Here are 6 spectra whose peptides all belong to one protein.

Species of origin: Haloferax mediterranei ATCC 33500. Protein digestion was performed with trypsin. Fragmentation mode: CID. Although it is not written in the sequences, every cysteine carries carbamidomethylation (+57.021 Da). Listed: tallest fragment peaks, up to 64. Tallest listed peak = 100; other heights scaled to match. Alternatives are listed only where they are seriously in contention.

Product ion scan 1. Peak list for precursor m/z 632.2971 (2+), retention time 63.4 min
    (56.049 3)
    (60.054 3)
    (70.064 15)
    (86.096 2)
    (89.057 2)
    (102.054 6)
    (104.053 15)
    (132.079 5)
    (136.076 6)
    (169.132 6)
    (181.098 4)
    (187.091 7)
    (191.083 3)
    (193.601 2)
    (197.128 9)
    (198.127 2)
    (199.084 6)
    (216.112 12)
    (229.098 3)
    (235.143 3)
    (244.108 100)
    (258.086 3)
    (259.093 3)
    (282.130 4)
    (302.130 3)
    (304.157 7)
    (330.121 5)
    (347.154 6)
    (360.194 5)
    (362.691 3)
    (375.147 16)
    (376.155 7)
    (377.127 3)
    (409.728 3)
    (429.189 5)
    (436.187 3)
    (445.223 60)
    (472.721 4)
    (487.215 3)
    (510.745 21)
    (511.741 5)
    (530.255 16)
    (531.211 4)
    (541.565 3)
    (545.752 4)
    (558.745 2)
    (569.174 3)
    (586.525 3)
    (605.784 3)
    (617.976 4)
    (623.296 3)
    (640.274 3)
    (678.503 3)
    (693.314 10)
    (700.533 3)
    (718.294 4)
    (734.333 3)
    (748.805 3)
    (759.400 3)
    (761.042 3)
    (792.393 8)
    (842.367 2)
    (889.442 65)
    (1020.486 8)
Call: GWMPVYPEER
Confidence: secure, 99%
Identified fragments:
304.157	y2
530.255	y4
693.314	y5
792.393	y6
889.442	y7
445.223	y7 2+
1020.486	y8
510.745	y8 2+
244.108	b2
375.147	b3
734.333	b6
216.112	a2
347.154	a3
623.296	precursor-H2O 2+
169.132	int PV-CO
197.128	int PV
259.093	int EE
360.194	int PVY
70.064	Imm-P
102.054	Imm-E
104.053	Imm-M
136.076	Imm-Y

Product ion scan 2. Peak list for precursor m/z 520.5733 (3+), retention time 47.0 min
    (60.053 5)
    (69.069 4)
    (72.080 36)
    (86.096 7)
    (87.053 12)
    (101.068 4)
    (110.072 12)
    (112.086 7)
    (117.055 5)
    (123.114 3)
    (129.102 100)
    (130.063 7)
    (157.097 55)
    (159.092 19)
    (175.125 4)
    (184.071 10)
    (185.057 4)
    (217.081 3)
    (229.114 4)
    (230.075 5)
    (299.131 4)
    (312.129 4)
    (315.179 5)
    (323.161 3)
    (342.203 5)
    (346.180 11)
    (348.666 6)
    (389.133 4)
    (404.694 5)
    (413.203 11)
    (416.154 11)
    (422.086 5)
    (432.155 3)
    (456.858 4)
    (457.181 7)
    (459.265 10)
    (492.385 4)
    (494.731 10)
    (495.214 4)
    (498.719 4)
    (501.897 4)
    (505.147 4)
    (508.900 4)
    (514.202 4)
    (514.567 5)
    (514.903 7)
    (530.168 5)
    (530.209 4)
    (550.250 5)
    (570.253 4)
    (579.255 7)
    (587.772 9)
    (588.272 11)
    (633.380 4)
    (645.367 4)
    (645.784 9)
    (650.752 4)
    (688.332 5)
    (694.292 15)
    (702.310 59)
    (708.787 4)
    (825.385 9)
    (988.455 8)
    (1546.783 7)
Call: GVNDWYHNDLGNR
Confidence: secure, 99%
Identified fragments:
346.180	y3
459.265	y4
688.332	y6
825.385	y7
413.203	y7 2+
988.455	y8
494.731	y8 2+
587.772	y9 2+
702.310	y11 2+
157.097	b2
404.694	y7-NH3 2+
579.255	y9-NH3 2+
129.102	a2
514.567	precursor-H2O 3+
514.903	precursor-NH3 3+
230.075	int ND
416.154	int NDW
72.080	Imm-V
86.096	Imm-L/I
110.072	Imm-H
112.086	Imm-R-NH3
159.092	Imm-W
588.272	y9 2+ M+1

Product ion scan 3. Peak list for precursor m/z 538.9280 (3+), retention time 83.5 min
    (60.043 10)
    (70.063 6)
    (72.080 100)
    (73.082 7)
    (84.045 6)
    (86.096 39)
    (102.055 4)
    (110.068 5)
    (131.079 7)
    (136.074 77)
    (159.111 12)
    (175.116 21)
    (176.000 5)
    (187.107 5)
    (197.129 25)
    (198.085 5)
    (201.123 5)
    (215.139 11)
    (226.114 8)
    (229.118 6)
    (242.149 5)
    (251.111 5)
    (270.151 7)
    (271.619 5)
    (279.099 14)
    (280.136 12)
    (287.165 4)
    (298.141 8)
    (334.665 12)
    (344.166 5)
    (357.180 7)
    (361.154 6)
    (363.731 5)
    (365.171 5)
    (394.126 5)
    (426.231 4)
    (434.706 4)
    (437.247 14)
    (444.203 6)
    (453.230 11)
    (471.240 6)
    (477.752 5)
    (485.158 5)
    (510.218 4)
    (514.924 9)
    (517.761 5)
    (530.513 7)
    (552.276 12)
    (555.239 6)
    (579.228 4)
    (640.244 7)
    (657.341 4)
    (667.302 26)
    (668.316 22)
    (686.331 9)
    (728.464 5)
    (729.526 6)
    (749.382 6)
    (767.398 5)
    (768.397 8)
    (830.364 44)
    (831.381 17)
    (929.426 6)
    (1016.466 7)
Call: EIDLQSVYDDYVR
Confidence: secure, 99%
Identified fragments:
175.116	y1
437.247	y3
552.276	y4
667.302	y5
830.364	y6
929.426	y7
1016.466	y8
471.240	b4
686.331	b6
453.230	b4-H2O
668.316	b6-H2O
767.398	b7-H2O
102.055	a1
215.139	a2
159.111	int SV-CO
187.107	int SV
201.123	int ID-CO
229.118	int ID
242.149	int LQ
444.203	int DLQS
60.043	Imm-S
72.080	Imm-V
84.045	Imm-E-H2O
86.096	Imm-L/I
136.074	Imm-Y
73.082	Imm-V M+1

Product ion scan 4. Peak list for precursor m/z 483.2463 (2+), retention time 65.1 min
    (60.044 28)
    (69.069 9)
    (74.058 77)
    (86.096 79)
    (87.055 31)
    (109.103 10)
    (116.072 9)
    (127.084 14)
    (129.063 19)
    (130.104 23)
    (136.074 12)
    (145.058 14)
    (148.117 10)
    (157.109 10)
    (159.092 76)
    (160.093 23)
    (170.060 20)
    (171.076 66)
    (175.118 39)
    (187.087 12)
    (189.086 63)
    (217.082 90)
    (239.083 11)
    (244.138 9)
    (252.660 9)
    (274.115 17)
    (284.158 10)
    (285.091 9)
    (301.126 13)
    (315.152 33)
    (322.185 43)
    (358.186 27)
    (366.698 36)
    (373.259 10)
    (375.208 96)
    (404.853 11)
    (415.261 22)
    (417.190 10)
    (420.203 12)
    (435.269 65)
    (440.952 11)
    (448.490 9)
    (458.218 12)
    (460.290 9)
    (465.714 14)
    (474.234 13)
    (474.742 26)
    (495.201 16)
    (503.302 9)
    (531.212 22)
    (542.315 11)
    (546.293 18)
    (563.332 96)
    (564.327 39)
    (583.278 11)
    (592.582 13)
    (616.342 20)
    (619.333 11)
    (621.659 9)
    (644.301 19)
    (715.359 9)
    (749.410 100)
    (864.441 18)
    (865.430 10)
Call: TDWQIFR
Confidence: secure, 99%
Identified fragments:
175.118	y1
322.185	y2
435.269	y3
563.332	y4
749.410	y5
375.208	y5 2+
864.441	y6
217.082	b2
531.212	b4
644.301	b5
157.109	y1-H2O
546.293	y4-NH3
366.698	y5-NH3 2+
189.086	a2
474.234	precursor-H2O 2+
474.742	precursor-NH3 2+
74.058	Imm-T
86.096	Imm-L/I
159.092	Imm-W
160.093	Imm-W M+1

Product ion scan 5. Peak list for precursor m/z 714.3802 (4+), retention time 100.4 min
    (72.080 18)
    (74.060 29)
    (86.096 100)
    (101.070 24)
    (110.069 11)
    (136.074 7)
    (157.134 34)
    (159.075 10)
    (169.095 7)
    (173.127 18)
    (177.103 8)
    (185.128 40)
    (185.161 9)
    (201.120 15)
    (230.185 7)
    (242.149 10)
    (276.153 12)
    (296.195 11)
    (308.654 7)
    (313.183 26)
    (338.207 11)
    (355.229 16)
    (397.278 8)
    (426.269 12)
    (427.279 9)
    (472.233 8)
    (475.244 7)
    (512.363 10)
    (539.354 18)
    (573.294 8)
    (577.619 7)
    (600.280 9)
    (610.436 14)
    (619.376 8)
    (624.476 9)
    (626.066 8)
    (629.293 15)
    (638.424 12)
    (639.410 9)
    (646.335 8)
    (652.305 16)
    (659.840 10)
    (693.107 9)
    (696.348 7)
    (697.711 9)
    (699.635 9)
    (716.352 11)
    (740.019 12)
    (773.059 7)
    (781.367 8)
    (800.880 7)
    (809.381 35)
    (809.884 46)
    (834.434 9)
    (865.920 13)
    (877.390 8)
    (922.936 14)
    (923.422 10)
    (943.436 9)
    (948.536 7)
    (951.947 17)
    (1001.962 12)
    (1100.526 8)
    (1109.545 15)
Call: ALQLLVTLTGNLGEQGTGLDHYVGQEK
Confidence: secure, 99%
Identified fragments:
74.060	y1 2+
276.153	y2
652.305	y12 2+
716.352	y13 2+
809.381	y15 2+
865.920	y16 2+
577.619	y16 3+
922.936	y17 2+
1001.962	y19 2+
185.128	b2
313.183	b3
426.269	b4
539.354	b5
638.424	b6
800.880	y15-NH3 2+
1100.526	y21-NH3 2+
157.134	a2
159.075	int TG
242.149	int LQ
72.080	Imm-V
86.096	Imm-L/I
101.070	Imm-Q
110.069	Imm-H
136.074	Imm-Y
809.884	y15 2+ M+1

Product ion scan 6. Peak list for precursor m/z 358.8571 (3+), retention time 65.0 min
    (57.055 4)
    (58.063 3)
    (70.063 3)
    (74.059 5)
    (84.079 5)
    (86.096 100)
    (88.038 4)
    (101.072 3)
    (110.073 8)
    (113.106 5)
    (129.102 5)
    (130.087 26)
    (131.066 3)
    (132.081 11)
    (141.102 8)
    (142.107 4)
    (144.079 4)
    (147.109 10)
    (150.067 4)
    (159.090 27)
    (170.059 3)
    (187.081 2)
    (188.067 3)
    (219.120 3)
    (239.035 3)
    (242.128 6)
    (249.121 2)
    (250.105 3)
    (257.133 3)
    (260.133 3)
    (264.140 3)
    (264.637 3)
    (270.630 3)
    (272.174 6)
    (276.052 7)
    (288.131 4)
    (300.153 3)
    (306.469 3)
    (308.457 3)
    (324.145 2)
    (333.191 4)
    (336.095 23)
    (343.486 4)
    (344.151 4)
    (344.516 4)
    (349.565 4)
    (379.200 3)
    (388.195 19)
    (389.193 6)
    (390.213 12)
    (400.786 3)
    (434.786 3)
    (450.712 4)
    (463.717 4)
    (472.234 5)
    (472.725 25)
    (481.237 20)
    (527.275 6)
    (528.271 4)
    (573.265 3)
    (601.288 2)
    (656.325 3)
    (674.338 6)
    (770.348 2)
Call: IWTFHGWK
Confidence: secure, 99%
Identified fragments:
74.059	y1 2+
333.191	y2
390.213	y3
527.275	y4
264.140	y4 2+
674.338	y5
388.195	y6 2+
481.237	y7 2+
129.102	y1-H2O
130.087	y1-NH3
472.234	y7-H2O 2+
472.725	y7-NH3 2+
272.174	a2
249.121	int TF
84.079	Imm-K-NH3
86.096	Imm-L/I
110.073	Imm-H
159.090	Imm-W

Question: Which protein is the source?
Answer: Respiratory nitrate reductase subunit alpha (narG, I3R9M9).

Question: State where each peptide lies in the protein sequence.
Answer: GVNDWYHNDLGNR (490-502), ALQLLVTLTGNLGEQGTGLDHYVGQEK (503-529), IWTFHGWK (530-537), GWMPVYPEER (580-589), TDWQIFR (681-687), EIDLQSVYDDYVR (713-725).

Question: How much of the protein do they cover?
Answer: Covered residues: 78/984 (8%).